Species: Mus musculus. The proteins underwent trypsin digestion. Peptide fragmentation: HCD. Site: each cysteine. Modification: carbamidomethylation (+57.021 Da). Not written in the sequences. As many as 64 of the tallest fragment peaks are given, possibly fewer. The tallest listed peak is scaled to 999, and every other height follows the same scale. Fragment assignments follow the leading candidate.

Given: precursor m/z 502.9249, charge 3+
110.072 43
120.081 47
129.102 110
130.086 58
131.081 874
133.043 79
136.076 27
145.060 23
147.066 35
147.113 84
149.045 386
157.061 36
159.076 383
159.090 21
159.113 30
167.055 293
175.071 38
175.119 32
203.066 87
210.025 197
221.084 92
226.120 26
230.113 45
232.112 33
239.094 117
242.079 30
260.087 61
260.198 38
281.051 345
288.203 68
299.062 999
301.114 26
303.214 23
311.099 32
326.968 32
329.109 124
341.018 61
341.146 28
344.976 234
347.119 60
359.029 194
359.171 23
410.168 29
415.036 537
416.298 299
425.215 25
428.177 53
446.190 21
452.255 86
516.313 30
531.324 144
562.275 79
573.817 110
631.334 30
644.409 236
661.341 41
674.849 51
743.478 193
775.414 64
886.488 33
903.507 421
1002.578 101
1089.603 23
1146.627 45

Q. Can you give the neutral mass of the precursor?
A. Evaluating 3 × (m/z − 1.00728) gives 1505.753 Da.

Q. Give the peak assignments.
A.
| m/z | ion |
|---|---|
| 147.113 | y(1) +K |
| 303.214 | y(2) +R |
| 416.298 | y(3) +L |
| 531.324 | y(4) +D |
| 644.409 | y(5) +L |
| 743.478 | y(6) +V |
| 903.507 | y(7) +C |
| 452.255 | y(7)²⁺ |
| 1002.578 | y(8) +V |
| 1089.603 | y(9) +S |
| 1146.627 | y(10) +G |
| 573.817 | y(10)²⁺ |
| 631.334 | y(11)²⁺ +D |
| 674.849 | y(12)²⁺ +S |
| 159.076 | b(2) +SA |
| 129.102 | y(1)-H2O |
| 130.086 | y(1)-NH3 |
| 886.488 | y(7)-NH3 |
| 131.081 | a(2) |
| 242.079 | int(SDG-H2O) |
| 260.087 | int(SDG) |
| 347.119 | int(SDGS) |
| 133.043 | Imm-C(cam) |

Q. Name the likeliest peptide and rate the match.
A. SASDGSVCVLDLRK
Confidence: 0.99

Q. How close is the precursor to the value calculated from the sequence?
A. The theoretical value, m/z 502.9242, yields a relative error of +1.4 ppm.

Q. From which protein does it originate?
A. F-box-like/WD repeat-containing protein TBL1X (Tbl1x, Q9QXE7), residues 514 to 527 (other genes whose proteins hold it: 1).

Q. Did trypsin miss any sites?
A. The number of missed sites is 1: after R13.

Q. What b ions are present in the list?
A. b2.